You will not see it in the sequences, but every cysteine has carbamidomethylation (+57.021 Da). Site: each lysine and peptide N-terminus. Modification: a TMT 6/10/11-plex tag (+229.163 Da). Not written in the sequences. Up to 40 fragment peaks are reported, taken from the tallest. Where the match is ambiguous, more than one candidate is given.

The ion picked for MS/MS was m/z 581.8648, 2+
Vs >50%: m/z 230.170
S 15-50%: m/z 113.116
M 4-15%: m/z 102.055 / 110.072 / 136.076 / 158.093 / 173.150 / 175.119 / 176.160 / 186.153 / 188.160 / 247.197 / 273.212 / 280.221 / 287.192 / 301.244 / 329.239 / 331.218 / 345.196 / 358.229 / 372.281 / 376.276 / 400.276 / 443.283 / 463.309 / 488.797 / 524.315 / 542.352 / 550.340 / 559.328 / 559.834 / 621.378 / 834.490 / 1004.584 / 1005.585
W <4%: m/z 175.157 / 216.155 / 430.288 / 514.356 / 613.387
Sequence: VNVASSK, 0.99
Modifications: only the fixed ones
Calculated monoisotopic mass: 1161.7123 Da
Share of listed intensity explained: 49%
Source protein: Titin (Ttn, A2ASS6)
Residues: 27230-27236
Protein's organism: Mus musculus
Residues whose order the peaks leave open: none
Labelled peaks: 230.170: tag ion, 376.276: y1+, 443.283: b2+, 301.244: a1+, 329.239: b1+, 542.352: b3+, 621.378: y4+, 550.340: y3+, 834.490: y6+, 463.309: y2+, 514.356: a3+, 613.387: b4+

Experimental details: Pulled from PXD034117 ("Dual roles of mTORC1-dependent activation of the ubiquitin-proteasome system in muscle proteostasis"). The biological material was derived from Mus musculus. The sample: material: skeletal muscle. Peptides were generated by digestion with trypsin. Acquisition instrument: Q Exactive HF.